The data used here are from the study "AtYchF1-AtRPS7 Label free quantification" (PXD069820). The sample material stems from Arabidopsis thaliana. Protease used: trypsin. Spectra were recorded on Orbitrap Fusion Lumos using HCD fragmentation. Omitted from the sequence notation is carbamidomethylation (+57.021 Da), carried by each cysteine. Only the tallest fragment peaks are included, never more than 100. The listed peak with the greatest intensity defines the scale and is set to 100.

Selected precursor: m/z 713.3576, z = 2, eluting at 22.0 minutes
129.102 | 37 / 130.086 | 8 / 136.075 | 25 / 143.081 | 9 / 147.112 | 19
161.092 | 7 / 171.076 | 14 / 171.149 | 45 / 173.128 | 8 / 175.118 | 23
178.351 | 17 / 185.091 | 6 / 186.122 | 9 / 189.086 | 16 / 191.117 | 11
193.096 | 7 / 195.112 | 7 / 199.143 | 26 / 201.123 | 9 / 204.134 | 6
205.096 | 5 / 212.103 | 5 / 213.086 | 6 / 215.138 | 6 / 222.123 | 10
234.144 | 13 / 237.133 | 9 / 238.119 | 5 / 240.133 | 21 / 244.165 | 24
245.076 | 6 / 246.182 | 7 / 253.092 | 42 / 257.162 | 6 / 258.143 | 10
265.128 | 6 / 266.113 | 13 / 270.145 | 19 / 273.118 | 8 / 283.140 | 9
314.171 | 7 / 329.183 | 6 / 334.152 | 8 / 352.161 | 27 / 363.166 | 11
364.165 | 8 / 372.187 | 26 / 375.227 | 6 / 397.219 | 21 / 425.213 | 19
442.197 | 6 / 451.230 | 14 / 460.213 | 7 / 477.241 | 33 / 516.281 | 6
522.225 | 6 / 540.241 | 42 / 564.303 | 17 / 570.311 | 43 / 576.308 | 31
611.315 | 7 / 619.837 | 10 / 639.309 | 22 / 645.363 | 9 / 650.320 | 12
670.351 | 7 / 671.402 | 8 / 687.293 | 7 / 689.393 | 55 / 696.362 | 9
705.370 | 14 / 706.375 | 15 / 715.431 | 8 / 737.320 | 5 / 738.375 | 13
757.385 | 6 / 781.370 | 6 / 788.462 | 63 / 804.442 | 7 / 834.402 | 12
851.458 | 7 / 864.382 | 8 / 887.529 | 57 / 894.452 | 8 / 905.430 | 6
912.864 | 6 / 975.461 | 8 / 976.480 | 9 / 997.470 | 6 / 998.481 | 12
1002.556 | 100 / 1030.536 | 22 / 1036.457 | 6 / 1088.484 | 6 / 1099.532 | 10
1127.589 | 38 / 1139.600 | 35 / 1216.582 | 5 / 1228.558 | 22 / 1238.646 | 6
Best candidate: VVETYEATSAEVK (90%)
Modified residues: none | Molecular formula: C62H100N14O24 | Backbone bonds with an ion: 6 of 12 | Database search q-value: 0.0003 | Residues the ladder does not order: E3-T4, Y5-E6, A7-A10
Peak labels:
171.149	a2
129.102	y1-H2O
199.143	b2
136.075	Y immonium
147.112	y1
705.370	y7
130.086	y1-NH3
246.182	y2
375.227	y3
997.470	y9
Apparently also in the isolation window: STVHDVVLVGGSTR, 2+, precursor 713.89. Ions: y1 175.118, b2 189.086, b4 425.213, y5 477.241, b5 540.241, y6 576.308, b6 639.309, y7 689.393, b7 738.375, y8 788.462, b8 851.458, y9 887.529, y10 1002.556